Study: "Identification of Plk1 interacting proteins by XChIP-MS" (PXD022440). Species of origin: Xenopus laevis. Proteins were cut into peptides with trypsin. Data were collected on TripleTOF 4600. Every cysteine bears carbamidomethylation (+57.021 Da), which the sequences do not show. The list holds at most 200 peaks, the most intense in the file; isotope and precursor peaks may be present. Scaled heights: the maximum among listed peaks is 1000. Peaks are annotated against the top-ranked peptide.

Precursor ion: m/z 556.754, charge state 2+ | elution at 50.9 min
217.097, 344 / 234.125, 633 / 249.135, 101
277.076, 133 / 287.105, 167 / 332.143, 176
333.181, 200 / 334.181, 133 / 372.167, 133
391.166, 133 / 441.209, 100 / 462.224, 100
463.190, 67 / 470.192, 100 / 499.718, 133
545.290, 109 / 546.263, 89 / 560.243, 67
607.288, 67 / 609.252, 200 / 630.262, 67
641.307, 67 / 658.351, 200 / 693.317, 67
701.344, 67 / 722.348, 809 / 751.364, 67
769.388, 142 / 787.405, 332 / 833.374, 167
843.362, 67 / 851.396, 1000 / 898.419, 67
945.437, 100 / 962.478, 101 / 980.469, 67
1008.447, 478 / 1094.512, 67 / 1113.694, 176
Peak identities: 234.125 a2+, 333.181 y3+, 391.166 b3+, 462.224 y4+, 658.351 y6-CH4SO+, 722.348 y6+, 833.374 y7-H2O+, 851.396 y7+
What it could be:
#1 NFELM[+15.9949]EGEK: 99%
Mods: oxidation on M5
Theoretical neutral mass: 1111.4856 Da
Share of listed intensity explained: 44%
Observed mass: 1111.493 Da
Order not fixed by the main ion series: N1-F2, L4-M5, G7-K9